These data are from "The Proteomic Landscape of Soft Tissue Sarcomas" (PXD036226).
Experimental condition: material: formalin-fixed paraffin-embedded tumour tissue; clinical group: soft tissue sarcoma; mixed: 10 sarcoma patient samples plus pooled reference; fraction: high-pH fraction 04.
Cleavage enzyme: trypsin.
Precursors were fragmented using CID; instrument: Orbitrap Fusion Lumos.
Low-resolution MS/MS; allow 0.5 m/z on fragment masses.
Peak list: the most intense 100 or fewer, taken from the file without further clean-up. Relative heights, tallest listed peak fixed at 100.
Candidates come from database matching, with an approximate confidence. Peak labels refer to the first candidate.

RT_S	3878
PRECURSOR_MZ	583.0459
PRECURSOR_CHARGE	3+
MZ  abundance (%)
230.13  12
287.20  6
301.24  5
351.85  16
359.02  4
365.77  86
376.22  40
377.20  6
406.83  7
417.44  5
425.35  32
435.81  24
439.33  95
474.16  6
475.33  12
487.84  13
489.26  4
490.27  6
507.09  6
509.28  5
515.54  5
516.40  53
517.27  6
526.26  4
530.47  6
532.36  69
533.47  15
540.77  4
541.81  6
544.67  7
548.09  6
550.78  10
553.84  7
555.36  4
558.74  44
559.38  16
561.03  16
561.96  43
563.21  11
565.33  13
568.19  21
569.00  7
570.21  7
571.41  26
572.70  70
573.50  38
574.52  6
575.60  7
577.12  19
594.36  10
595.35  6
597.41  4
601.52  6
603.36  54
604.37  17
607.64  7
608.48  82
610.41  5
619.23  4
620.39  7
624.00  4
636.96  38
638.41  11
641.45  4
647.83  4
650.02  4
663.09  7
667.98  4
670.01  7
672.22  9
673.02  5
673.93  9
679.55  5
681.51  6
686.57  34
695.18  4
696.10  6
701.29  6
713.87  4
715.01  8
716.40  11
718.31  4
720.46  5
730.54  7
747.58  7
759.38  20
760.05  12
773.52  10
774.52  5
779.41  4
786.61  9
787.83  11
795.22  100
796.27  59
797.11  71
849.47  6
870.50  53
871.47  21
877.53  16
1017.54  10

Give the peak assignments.
376.22 y1 +K[+229.1629]; 475.33 y2 +V; 532.36 y3 +G; 603.36 y4 +A; 716.40 y5 +L; 773.52 y6 +G; 870.50 y7 +P; 435.81 y7++; 1017.54 y8 +F; 509.28 y8++; 730.54 b2 +[+229.1629]-K[+229.1629]E[+14.0157]; 365.77 b2++; 877.53 b3 +F; 439.33 b3++; 487.84 b4++ +P; 516.40 b5++ +G; 572.70 b6++ +L; 608.48 b7++ +A; 636.96 b8++ +G; 686.57 b9++ +V; 559.38 a1; 577.12 prec-H2O+++; 377.20 y1 isotope; 533.47 y3 isotope; 604.37 y4 isotope; 774.52 y6 isotope; 871.47 y7 isotope

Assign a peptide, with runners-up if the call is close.
[+229.1629]-K[+229.1629]E[+14.0157]FPGLAGVK[+229.1629] [0.90]

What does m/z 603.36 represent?
At m/z 603.36: y4, corresponding to the last 4 residues (AGVK), charge 1+.

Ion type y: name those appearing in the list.
y1, y2, y3, y4, y5, y6, y7 and y8.

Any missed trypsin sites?
The missed-cleavage count is 1, with no cut after K1.